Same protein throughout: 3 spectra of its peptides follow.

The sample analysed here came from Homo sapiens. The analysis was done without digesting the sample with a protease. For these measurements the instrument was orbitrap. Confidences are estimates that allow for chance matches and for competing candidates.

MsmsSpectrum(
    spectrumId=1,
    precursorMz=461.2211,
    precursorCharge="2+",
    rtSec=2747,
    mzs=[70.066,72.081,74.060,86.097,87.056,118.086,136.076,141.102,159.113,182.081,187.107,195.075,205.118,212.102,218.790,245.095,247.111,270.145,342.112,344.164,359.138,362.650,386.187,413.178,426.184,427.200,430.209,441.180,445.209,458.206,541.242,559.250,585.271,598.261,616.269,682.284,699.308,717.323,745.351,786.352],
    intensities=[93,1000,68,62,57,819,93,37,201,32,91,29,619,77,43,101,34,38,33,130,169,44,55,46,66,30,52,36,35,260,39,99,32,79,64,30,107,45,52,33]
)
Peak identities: y1 +V = 118.086, y2 +S = 205.118, b2 +NP = 212.102, b3 +M(+15.99) = 359.138, b4 +V = 458.206, b5 +T = 559.250, b6 +G = 616.269, b7 +T = 717.323, y2-H2O = 187.107, b2-NH3 = 195.075, b3-NH3 = 342.112, b4-NH3 = 441.180, b5-H2O = 541.242, b6-H2O = 598.261, b7-H2O = 699.308, b8-H2O = 786.352, a1 = 87.056, a4 = 430.209, internal-PM(+15.99) = 245.095, internal-M(+15.99)V = 247.111, internal-PM(+15.99)V = 344.164, internal-PM(+15.99)VT = 445.209, Imm-P = 70.066, Imm-V = 72.081, Imm-T = 74.060
Matches:
1) NPM(+15.99)VTGTSV (99%)

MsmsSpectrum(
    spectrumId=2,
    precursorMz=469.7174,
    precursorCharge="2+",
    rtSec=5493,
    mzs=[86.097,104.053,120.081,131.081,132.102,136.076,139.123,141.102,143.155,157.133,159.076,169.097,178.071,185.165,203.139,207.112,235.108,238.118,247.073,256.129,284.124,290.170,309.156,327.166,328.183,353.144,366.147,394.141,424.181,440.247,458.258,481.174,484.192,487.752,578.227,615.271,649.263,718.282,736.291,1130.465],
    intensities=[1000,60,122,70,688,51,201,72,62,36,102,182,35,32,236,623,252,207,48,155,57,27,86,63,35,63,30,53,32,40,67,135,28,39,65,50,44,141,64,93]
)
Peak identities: y1 +L = 132.102, y2 +A = 203.139, y3 +S = 290.170, y5 +PA = 458.258, b2 +SF = 235.108, b3 +M = 366.147, b4 +D = 481.174, b5 +P = 578.227, b6 +A = 649.263, b7 +S = 736.291, y5-H2O = 440.247, b7-H2O = 718.282, a2 = 207.112, internal-AS-CO = 131.081, internal-PA-CO = 141.102, internal-AS = 159.076, internal-PA = 169.097, internal-PAS-H2O = 238.118, internal-MD = 247.073, internal-PAS = 256.129, internal-DPA = 284.124, internal-PASA = 327.166, internal-FMD = 394.141, Imm-L/I = 86.097, Imm-M = 104.053, Imm-F = 120.081
Matches:
1) SFMDPASAL (99%)

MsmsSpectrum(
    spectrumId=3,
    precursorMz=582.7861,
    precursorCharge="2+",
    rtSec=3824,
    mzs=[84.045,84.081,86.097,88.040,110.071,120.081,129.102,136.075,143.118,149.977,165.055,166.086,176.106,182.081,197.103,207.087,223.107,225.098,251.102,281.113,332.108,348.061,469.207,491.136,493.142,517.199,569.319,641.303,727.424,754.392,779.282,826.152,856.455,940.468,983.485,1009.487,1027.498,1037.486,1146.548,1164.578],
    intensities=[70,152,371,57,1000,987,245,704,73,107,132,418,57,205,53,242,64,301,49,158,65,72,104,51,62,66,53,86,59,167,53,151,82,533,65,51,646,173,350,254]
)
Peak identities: y1 +Y = 182.081, y5 = 641.303, y6 +L = 754.392, y7 +W = 940.468, y8 +S = 1027.498, b2 +HS = 225.098, b8 = 983.485, y8-H2O = 1009.487, b2-H2O = 207.087, a2 = 197.103, Imm-L/I = 86.097, Imm-H = 110.071, Imm-Y = 136.075
Matches:
1) HSWLTRAMY (99%)

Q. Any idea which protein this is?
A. Proteasome subunit beta type-4 (PSMB4, P28070).

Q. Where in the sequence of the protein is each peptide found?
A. SFMDPASAL (30-38), NPMVTGTSV (48-56), HSWLTRAMY (134-142).

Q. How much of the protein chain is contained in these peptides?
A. The peptides include 27 of the 264 residues of the protein (10%).